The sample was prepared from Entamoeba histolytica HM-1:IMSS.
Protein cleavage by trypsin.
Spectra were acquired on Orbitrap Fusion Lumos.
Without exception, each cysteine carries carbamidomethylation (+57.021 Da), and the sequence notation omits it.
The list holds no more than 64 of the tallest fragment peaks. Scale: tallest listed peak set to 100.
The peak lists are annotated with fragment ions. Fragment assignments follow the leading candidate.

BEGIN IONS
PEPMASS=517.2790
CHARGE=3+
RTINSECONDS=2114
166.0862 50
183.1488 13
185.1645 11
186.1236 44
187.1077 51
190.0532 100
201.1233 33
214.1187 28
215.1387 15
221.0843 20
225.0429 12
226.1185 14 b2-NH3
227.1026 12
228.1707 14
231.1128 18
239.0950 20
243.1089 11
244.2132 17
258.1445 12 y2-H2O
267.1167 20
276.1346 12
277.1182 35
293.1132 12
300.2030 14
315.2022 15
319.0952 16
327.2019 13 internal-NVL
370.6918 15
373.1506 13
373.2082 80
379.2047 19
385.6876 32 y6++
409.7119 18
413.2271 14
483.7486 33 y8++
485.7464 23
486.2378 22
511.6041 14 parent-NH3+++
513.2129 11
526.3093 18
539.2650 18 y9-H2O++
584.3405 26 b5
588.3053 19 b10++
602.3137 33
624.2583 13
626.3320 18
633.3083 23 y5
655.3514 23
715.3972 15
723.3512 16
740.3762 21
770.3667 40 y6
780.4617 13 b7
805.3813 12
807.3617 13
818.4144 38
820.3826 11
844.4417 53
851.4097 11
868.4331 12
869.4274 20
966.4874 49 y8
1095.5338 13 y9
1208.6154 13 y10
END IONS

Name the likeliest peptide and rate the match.
1. KNVLEPVHEEVEK (confidence 0.99)

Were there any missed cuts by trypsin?
Yes, 1; the enzyme did not cut after K1.

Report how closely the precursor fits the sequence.
The mass error is +0.3 ppm, as the calculated m/z is 517.2789.